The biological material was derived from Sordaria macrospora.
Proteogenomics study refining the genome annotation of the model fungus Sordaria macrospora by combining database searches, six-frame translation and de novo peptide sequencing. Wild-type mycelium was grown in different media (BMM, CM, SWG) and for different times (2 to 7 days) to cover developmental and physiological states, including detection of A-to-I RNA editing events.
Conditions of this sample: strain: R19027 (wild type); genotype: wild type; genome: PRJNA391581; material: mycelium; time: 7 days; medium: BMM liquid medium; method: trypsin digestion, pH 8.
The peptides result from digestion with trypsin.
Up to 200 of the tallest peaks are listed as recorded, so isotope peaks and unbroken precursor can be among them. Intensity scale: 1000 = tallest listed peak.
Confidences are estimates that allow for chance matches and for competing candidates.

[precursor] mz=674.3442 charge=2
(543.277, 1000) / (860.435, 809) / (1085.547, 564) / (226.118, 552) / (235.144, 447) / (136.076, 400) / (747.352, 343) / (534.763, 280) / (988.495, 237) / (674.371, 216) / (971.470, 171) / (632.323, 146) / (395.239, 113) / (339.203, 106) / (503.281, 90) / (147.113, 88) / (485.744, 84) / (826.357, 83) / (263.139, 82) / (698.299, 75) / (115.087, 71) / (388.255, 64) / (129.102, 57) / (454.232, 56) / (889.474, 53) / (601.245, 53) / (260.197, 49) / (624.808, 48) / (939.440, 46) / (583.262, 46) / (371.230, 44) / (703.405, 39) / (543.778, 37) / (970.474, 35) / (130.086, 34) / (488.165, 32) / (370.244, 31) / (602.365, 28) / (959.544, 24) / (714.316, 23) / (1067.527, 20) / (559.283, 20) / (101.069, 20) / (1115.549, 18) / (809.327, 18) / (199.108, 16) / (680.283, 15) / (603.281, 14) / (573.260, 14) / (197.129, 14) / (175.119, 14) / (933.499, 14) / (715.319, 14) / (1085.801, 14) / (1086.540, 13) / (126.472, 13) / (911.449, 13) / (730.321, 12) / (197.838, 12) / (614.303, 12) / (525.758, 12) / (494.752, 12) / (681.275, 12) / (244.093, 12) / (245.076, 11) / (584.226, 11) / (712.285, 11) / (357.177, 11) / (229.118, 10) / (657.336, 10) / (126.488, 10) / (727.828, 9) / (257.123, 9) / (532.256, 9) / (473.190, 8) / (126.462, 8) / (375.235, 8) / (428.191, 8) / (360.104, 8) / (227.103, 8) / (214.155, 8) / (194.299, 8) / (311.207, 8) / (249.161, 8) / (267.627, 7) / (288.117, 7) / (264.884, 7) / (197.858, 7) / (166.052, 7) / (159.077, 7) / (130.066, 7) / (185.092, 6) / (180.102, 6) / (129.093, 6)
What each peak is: 129.10 y1-H2O, 130.09 y1-NH3, 136.08 imm(Y), 147.11 y1, 226.12 PQ internal, 229.12 ID internal, 235.14 a2, 244.09 DQ internal, 245.08 DE internal, 260.20 y2, 263.14 b2, 339.20 PQI internal, 357.18 QID internal, 360.10 DED internal, 370.24 y3-H2O, 371.23 y3-NH3, 388.26 y3, 454.23 PQID internal, 473.19 IDED internal, 485.74 y8-H2O²⁺, 488.17 DEDQ internal, 494.75 y8²⁺, 503.28 y4, 534.76 y9-NH3²⁺, 543.28 y9²⁺, 543.78 y9²⁺ M+1, 624.81 y10²⁺, 632.32 y5, 698.30 PQIDED internal, 730.32 y6-NH3, 747.35 y6, 860.44 y7, 971.47 y8-NH3, 988.50 y8, 1067.53 y9-H2O, 1085.55 y9
Proposed sequence: VYPQIDEDQLK
Posterior probability: 99%
Next best: none found
PTMs: none | Calculated monoisotopic mass: 1346.6718 Da | Cleavages seen: 10 of 10 | Stretches of unproven order: none